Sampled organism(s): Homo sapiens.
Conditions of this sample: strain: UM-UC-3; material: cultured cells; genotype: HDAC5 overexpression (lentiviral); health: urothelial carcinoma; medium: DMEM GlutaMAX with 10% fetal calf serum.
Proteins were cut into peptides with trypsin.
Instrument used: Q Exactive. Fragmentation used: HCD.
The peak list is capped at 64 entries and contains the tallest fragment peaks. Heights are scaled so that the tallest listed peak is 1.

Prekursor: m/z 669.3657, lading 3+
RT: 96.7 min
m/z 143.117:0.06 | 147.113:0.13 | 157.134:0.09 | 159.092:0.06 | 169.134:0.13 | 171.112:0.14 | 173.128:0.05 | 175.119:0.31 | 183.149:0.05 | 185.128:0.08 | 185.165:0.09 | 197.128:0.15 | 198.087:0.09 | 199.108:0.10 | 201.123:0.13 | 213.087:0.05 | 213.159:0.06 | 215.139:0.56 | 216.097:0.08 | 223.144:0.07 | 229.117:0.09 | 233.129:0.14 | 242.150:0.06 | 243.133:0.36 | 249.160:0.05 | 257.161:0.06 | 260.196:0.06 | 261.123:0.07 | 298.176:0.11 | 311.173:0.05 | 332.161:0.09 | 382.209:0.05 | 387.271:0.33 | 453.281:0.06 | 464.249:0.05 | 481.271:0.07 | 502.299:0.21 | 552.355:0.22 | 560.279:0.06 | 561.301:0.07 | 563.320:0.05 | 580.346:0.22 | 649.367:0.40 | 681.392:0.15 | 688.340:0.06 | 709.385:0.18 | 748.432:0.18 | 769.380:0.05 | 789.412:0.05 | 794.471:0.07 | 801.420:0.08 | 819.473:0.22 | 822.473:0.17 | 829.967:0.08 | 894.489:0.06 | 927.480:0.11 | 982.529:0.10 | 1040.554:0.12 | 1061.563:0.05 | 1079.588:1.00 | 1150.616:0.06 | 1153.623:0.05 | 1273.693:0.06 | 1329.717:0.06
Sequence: [+57.0215]-IEVVNMLAPYAVFDIVR - unlikely; or IEVVNM[+57.0215]LAPYAVFDIVR - unlikely
The doubt is over which residue is modified.
Fragment ions under the best match: y1 (175.12); y3 (387.27); y4 (502.30); y5 (649.37); y6 (748.43); y7 (819.47); y8 (982.53); y9 (1079.59); y10 (1150.62); b1 (171.11); y2-17 (257.16); a1 (143.12); internal-APY (332.16)